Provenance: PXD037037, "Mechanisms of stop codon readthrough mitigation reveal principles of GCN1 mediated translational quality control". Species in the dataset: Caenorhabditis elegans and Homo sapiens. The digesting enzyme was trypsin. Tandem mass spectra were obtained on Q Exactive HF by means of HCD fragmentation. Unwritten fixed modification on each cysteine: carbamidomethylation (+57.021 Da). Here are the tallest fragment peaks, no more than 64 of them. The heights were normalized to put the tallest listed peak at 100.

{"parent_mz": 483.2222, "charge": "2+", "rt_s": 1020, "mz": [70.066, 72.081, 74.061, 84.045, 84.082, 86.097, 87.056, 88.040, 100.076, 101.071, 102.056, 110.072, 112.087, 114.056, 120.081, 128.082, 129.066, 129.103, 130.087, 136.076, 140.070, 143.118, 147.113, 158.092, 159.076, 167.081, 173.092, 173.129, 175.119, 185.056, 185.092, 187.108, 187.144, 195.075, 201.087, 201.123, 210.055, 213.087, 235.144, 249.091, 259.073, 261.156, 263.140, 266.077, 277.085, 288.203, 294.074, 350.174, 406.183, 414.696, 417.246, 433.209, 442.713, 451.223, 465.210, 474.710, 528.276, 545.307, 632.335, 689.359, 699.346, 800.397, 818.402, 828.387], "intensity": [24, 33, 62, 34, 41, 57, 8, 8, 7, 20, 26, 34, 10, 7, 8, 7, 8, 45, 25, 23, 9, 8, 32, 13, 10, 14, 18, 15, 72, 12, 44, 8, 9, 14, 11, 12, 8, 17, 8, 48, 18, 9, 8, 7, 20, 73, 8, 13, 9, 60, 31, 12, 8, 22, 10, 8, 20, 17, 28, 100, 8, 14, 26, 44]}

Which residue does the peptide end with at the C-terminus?
R, that is, arginine.

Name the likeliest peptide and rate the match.
M(ox)EGSQELR, probability 99%

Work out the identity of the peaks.
84.045: Imm-E-H2O, 86.097: Imm-L/I, 101.071: Imm-Q, 102.056: Imm-E, 112.087: Imm-R-NH3, 158.092: y1-NH3, 175.119: y1, 213.087: b2-CH4SO, 249.091: a2, 259.073: b2-H2O, 277.085: b2, 288.203: y2, 417.246: y3, 451.223: precursor-CH4SO²⁺, 474.710: precursor-NH3²⁺, 528.276: y4-NH3, 545.307: y4, 632.335: y5, 689.359: y6, 800.397: y7-H2O, 818.402: y7

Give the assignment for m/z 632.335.
Peak at m/z 632.335, assigned y5: the last 5 residues (SQELR), charge 1+.